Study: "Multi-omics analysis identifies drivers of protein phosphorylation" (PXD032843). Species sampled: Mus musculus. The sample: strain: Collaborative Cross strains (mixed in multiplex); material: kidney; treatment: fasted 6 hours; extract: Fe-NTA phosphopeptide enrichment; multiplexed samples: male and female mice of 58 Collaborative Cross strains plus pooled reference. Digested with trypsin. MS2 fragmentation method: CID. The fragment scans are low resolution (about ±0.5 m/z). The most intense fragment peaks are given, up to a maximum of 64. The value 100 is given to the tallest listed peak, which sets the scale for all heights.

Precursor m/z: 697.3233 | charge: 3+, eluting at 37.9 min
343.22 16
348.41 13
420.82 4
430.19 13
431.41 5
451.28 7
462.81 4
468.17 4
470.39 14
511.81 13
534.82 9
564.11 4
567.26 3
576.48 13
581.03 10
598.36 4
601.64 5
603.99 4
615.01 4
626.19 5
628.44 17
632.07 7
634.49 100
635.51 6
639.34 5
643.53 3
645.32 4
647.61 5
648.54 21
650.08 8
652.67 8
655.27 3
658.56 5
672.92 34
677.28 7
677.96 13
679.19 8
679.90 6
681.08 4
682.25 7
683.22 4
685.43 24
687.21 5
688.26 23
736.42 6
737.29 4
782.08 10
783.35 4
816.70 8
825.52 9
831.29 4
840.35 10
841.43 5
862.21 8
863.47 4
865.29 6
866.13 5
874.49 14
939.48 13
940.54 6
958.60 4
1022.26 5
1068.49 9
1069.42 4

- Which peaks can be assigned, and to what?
  343.22: y3 +PAR; 430.19: y4 +S; 598.36: y6 +PA; 348.41: y7++ +P; 862.21: y8 +S(ph); 1022.26: y9 +C(cam); 511.81: y9++; 576.48: y10++ +E; 468.17: b1 +(tmtpro)-Y; 783.35: b4 +ISD; 840.35: b5 +G; 939.48: b6 +V; 470.39: b6++; 1068.49: b7 +E; 534.82: b7++; 874.49: b13++; 677.28: y7-H2O; 462.81: y9-H3PO4++; 782.08: b12-H3PO4++; 825.52: b13-H3PO4++; 841.43: b5 iso1; 940.54: b6 iso1; 1069.42: b7 iso1

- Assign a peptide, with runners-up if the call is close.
  1. (tmtpro)-YISDGVEC(cam)S(ph)PPASPAR | 95%

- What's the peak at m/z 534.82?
  The peak at m/z 534.82 comes from b7++, that is, the first 7 residues (YISDGVE), charge 2+.

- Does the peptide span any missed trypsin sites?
  The peptide contains none.

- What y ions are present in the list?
  y3, y4, y6, y7, y8, y9 and y10.

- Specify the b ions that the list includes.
  b1, b4, b5, b6, b7 and b13.